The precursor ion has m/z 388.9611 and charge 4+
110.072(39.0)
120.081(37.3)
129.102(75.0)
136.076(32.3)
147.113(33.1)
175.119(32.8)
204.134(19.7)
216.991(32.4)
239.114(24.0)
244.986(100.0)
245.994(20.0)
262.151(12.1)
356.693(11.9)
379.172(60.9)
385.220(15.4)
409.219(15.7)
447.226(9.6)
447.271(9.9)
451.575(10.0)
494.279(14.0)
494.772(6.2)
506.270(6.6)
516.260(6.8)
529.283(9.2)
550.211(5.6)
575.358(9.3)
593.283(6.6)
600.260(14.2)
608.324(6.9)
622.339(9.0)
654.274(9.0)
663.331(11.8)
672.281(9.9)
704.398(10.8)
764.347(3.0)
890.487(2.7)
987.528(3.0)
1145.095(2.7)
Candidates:
  VTHVEPWEKGSRK | 99%
PTMs: none | Theoretical neutral mass: 1551.8158 Da | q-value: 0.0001 | Source protein: Pre-mRNA-splicing factor 38B (Prpf38b, Q80SY5) | Protein positions: 94-106
Annotation: 110.072 [H immonium], 129.102 [y1-H2O], 147.113 [y1], 447.271 [y4], 451.575 [y11^3+], 494.279 [y8^2+], 575.358 [y5], 608.324 [y10^2+], 704.398 [y6], 890.487 [y7], 987.528 [y8]

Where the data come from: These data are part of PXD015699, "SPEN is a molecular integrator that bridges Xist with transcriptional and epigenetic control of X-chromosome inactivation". Sample source (organism): Mus musculus. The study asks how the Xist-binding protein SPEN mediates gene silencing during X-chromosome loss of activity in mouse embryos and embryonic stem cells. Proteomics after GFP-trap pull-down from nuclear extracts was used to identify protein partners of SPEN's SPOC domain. Experimental condition: material: nuclear extract; extract: GFP-trap immunoprecipitate. The proteins were cleaved with trypsin. Mass spectrometer: Q Exactive HF-X. Fragmentation method: HCD.